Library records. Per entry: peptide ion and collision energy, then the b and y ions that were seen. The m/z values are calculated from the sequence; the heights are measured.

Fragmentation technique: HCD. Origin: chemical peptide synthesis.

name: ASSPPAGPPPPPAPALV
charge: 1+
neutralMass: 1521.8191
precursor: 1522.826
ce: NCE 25
ProductMz  Height     assignment
567.350    1          y6
568.273    3          b7
664.403    9          y7
665.325    9          b8
761.456    37         y8
762.378    14         b9
858.508    55         y9
859.431    14         b10
955.561    100        y10
1012.583   23         y11
1053.536   2          b12
1124.573   31         b13
1180.672   4          y13
1277.725   52         y14
1292.663   5          b15
1364.757   13         y15
1405.747   6          b16
//

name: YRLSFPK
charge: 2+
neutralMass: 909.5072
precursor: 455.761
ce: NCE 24
ProductMz  Height     assignment
147.113    4          y1
244.166    47         y2
334.182    2          b5²⁺
374.229    1          y6²⁺
382.708    7          b6²⁺
391.234    3          y3
433.256    1          b3
478.266    1          y4
520.288    6          b4
591.350    4          y5
667.356    100        b5
//

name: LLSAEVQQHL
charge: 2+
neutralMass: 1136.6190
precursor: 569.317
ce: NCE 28
ProductMz  Height     assignment
227.175    33         b2
269.161    10         y2
314.207    7          b3
397.219    6          y3
412.717    1          y7²⁺
456.233    3          y8²⁺
503.769    3          b9²⁺
512.775    4          y9²⁺
514.287    2          b5
525.278    10         y4
624.346    17         y5
753.389    18         y6
824.426    16         y7
911.458    100        y8
1024.542   7          y9
//

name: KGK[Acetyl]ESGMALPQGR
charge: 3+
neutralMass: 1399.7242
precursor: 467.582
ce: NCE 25
ProductMz  Height     assignment
229.130    27         y4²⁺
232.140    1          y2
285.672    2          y5²⁺
360.199    2          y3
380.687    3          b7²⁺
416.205    8          b8²⁺
457.252    100        y4
570.336    8          y5
629.325    12         b6
641.373    8          y6
760.366    18         b7
831.403    60         b8
944.487    8          b9
//

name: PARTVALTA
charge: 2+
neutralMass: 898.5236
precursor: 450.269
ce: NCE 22
ProductMz  Height     assignment
191.103    62         y2
263.161    1          b5²⁺
298.679    6          b6²⁺
304.187    4          y3
325.198    1          b3
355.221    30         b7²⁺
375.224    1          y4
405.745    82         b8²⁺
426.246    1          b4
525.314    7          b5
596.352    23         b6
709.436    100        b7
731.441    1          y7
802.478    1          y8
810.483    9          b8
//